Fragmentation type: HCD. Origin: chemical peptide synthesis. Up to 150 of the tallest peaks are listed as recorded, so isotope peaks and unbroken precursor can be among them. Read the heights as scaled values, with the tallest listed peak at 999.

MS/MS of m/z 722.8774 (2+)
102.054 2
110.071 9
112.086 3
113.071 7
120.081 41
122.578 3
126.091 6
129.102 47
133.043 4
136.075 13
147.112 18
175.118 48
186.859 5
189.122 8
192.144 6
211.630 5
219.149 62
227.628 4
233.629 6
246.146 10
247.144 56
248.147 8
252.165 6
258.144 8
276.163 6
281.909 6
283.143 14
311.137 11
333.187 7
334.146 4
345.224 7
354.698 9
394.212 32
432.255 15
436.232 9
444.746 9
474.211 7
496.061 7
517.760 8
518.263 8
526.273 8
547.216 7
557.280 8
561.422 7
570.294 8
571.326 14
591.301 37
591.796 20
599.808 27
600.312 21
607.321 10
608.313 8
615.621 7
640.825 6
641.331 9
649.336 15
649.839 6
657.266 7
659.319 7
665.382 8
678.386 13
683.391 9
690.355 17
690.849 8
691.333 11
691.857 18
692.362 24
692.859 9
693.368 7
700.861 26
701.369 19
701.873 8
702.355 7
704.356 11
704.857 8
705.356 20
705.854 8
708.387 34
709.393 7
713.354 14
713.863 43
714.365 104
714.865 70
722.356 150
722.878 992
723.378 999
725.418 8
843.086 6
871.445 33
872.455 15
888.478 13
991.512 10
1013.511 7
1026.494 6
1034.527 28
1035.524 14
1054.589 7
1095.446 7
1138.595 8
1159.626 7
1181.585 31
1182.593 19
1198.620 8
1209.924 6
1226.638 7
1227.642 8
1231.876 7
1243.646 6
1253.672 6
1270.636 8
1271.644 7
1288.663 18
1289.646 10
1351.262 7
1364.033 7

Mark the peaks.
110.07: H immonium | 112.09: R-17 immonium | 120.08: F immonium | 136.08: Y immonium | 175.12: y1 | 219.15: a2 | 247.14: b2 | 248.15: b2 iso1 | 258.14: VGT internal | 276.16: y2 | 283.14: FY-28 internal | 311.14: FY internal | 333.19: y3 | 354.70: y6-17^2 | 394.21: b3 | 432.26: y4 | 436.23: y7-17^2 | 444.75: y7^2 | 517.76: y8-17^2 | 518.26: y8-17^2 iso1 | 526.27: y8^2 | 557.28: b4 | 571.33: y5-17 | 591.30: y9-17^2 | 599.81: y9^2 | 600.31: y9^2 iso1 | 640.83: y10-17^2 | 641.33: y10-17^2 iso1 | 649.34: y10^2 | 649.84: y10^2 iso1 | 708.39: y6-17 | 709.39: y6-17 iso1 | 713.86: precursor-18^2 | 714.37: precursor-17^2 | 714.87: precursor-17^2 iso1 | 722.88: precursor^2 | 723.38: precursor^2 iso1 | 725.42: y6 | 871.45: y7-17 | 872.46: y7-17 iso1 | 888.48: y7 | 1013.51: b7 | 1034.53: y8-17 | 1035.52: y8-17 iso1 | 1181.59: y9-17 | 1182.59: y9-17 iso1 | 1198.62: y9 | 1270.64: b10 | 1271.64: b10 iso1

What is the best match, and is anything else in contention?
FVFYYHRVGTR - very high

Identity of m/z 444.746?
You are looking at y7^2 at m/z 444.746, which corresponds to the last 7 residues (YHRVGTR), charge 2+.